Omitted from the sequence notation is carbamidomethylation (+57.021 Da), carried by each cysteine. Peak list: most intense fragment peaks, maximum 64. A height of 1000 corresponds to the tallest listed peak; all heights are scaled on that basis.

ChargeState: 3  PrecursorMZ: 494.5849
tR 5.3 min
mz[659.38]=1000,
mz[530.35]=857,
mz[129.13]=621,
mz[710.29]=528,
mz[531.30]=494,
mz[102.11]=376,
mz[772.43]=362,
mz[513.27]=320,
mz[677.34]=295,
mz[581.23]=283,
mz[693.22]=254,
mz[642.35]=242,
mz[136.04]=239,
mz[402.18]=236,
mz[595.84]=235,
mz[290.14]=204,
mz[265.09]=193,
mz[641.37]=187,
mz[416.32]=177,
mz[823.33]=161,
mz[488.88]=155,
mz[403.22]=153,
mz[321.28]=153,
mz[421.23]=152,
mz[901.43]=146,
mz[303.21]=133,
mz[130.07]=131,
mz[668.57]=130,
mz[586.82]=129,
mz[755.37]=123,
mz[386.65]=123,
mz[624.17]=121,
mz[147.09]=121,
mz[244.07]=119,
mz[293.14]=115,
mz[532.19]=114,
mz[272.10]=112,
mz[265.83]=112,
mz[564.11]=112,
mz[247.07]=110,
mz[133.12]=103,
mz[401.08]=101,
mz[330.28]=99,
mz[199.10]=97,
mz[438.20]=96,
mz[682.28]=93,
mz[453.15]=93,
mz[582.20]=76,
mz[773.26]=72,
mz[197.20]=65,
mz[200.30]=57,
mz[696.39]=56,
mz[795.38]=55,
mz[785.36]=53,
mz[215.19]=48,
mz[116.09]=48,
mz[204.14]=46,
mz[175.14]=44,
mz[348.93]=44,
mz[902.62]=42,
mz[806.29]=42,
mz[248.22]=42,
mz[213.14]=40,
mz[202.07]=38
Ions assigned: y1 at 147.09; y2 at 303.21; y3 at 416.32; y4 at 530.35; y4²⁺ at 265.83; y5 at 659.38; y5²⁺ at 330.28; y6 at 772.43; y6²⁺ at 386.65; y7 at 901.43; y9²⁺ at 595.84; y10²⁺ at 677.34; b3 at 421.23; b4 at 581.23; b5 at 710.29; b6 at 823.33; y1-H2O at 129.13; y4-NH3 at 513.27; y5-H2O at 641.37; y5-NH3 at 642.35; y9-H2O²⁺ at 586.82; b6-NH3 at 806.29; b10²⁺ or y10-H2O²⁺ at 668.57; parent-H2O³⁺ at 488.88; imm Y at 136.04; b4 M+1 at 582.20; y6 M+1 at 773.26; y7 M+1 at 902.62
Top hit: KYECELENLRK (confidence 99%)
Intensity explained: 62%; Bond coverage: 10 of 10; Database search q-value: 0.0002; Measured neutral mass: 1480.733 Da; Residues whose order the peaks leave open: none

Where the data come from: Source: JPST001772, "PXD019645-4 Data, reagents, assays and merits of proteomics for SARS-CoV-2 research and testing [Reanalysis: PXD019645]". Proteins were cut into peptides with trypsin. Data were collected on Orbitrap Fusion Lumos. The fragment scans are low resolution (about ±0.5 m/z).